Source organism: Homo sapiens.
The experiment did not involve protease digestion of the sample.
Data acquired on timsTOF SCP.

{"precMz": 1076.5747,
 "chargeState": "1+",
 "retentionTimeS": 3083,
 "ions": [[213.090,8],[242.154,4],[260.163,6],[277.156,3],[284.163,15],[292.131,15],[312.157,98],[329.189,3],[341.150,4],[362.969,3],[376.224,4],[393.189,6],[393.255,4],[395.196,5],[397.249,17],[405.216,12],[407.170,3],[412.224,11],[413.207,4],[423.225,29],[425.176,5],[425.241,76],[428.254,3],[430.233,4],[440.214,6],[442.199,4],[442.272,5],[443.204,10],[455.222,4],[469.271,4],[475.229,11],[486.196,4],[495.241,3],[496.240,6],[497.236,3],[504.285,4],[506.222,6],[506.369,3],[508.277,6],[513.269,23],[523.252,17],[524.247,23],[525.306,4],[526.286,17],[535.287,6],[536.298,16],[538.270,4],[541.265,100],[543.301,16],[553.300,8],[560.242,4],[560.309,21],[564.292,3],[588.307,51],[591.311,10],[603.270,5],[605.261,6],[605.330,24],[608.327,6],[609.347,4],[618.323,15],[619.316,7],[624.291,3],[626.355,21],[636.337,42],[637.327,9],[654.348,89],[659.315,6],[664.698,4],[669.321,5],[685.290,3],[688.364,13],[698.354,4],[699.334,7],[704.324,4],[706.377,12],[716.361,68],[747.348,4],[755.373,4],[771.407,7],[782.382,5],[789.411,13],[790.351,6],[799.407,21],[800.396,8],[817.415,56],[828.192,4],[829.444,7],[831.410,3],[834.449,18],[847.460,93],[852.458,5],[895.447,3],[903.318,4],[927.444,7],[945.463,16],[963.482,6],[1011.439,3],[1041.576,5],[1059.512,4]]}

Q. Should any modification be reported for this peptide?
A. Modifications to report: none.

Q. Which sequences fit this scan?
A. TQPDVIYQI 0.99

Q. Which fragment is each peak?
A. 242.154: y2-H2O+; 260.163: y2+; 312.157: int PDV; 341.150: int QPD; 376.224: int VIY; 405.216: y3-H2O+; 423.225: y3+; 425.176: b4-NH3+; 425.241: int PDVI; 440.214: int QPDV; 442.199: b4+; 504.285: int VIYQ; 513.269: a5+; 523.252: b5-H2O+; 541.265: b5+; 588.307: int PDVIY; 626.355: a6+; 636.337: b6-H2O+; 637.327: b6-NH3+; 654.348: b6+; 716.361: int PDVIYQ; 789.411: a7+; 799.407: b7-H2O+; 800.396: b7-NH3+; 817.415: b7+; 829.444: y7-H2O+; 847.460: y7+; 945.463: b8+